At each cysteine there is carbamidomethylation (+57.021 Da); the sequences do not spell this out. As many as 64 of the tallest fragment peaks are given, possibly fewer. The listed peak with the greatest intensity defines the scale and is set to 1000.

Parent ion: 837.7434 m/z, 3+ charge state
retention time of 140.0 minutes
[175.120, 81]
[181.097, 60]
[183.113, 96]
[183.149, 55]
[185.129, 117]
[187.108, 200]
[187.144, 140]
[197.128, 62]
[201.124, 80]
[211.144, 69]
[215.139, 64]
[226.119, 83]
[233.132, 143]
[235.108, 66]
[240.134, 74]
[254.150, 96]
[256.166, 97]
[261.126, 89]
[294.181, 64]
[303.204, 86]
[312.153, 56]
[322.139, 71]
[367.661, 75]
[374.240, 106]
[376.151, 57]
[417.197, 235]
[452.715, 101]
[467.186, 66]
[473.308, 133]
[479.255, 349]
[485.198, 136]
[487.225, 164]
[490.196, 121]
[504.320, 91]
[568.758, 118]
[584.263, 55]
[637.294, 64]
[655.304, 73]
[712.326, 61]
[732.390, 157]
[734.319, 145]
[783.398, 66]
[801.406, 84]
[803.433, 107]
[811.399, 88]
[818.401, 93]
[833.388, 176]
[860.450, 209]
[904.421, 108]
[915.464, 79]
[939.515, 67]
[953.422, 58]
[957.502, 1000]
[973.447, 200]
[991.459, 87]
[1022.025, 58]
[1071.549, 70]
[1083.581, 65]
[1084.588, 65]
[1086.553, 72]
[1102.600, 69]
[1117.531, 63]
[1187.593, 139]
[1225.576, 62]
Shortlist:
- M[+15.9949]IDNPFVASYAVTEPGAGSDVAGVK - 99%
PTMs: oxidation on M1
Chemical formula: C110H171N27O38S
Mass error: +3.4 ppm
Cleavages seen: 16 of 24
Protein's organism: Caenorhabditis elegans
Measured neutral mass: 2510.208 Da
Interpreted peaks: 303.204 y3 +GVK, 374.240 y4 +A, 473.308 y5 +V, 732.390 y8 +GSD, 803.433 y9 +A, 860.450 y10 +G, 957.502 y11 +P, 479.255 y11++, 1086.553 y12 +E, 1187.593 y13 +T, 261.126 b2 +M[+15.9949]I, 376.151 b3 +D, 490.196 b4 +N, 734.319 b6 +PF, 833.388 b7 +V, 904.421 b8 +A, 991.459 b9 +S, 1117.531 y23-NH3++, 197.128 b2-CH4SO, 312.153 b3-CH4SO, 973.447 b9-H2O, 233.132 a2, 183.113 internal VT-H2O, 201.124 internal VT, 226.119 internal PGA, 235.108 internal YA, 322.139 internal ASY, 485.198 internal PGAGSD

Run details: The study covers Caenorhabditis elegans and Homo sapiens. Proteins were proteolysed with trypsin. Spectra were acquired by HCD fragmentation; the instrument was Q Exactive HF.